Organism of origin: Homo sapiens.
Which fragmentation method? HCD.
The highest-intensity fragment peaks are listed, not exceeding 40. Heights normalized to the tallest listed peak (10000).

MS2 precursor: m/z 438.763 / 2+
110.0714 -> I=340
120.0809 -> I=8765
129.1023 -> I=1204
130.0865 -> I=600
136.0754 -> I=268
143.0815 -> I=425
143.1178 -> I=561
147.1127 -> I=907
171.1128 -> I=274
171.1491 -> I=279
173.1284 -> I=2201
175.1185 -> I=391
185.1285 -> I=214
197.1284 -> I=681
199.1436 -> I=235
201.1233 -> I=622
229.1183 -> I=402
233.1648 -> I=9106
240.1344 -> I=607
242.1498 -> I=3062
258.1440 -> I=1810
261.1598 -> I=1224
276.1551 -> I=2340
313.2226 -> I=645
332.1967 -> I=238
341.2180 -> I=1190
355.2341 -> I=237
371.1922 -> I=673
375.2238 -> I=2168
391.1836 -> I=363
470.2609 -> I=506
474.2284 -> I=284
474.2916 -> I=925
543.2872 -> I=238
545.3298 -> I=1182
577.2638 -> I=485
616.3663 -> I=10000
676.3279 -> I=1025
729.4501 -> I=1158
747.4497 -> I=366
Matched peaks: 147.11 y1 +K | 276.16 y2 +E | 375.22 y3 +V | 474.29 y4 +V | 545.33 y5 +A | 616.37 y6 +A | 729.45 y7 +I | 261.16 b2 +FI | 332.20 b3 +A | 129.10 y1-18 | 130.09 y1-17 | 258.14 y2-18 | 233.16 a2 | 143.08 int(AA) | 143.12 int(AV-28) | 171.11 int(AV) | 171.15 int(VV-28) | 185.13 int(IA) | 199.14 int(VV) | 201.12 int(VE-28) | 229.12 int(VE) | 242.15 int(AAV) | 341.22 int(AAVV) | 355.23 int(IAAV) | 120.08 immonium F
Leading candidate: FIAAVVEK (near certain)
PTMs: none; Calculated monoisotopic mass: 875.5117 Da; Matched intensity: 84%; Bonds covered: 7 of 7; Order taken from the database: none